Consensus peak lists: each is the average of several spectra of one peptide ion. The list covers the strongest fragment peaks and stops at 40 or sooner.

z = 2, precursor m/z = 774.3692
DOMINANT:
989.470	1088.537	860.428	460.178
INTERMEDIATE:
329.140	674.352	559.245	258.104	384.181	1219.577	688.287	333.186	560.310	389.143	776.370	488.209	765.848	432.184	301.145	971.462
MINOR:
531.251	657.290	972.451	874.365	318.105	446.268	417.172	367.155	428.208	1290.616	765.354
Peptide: AADAMVEWNNLWK
Est. probability: 0.99
Monoisotopic mass: 1546.7238 Da; Intensity explained: 89%; Bonds covered: 9 of 12; Stretches of unproven order: A1-D3, W12-K13
Peak annotations:
mz,ion
333.186,y2
446.268,y3
560.310,y4
674.352,y5
860.428,y6
989.470,y7
1088.537,y8
1219.577,y9
1290.616,y10
258.104,b3
329.140,b4
460.178,b5
559.245,b6
688.287,b7
874.365,b8
971.462,y7-H2O
972.451,y7-NH3
301.145,a4
432.184,a5
531.251,a6
765.354,prec-H2O^2
765.848,prec-NH3^2
318.105,int(DAM)
389.143,int(ADAM)
417.172,int(DAMV)

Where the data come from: The sample was prepared from Zea mays. Dissociation method: CID.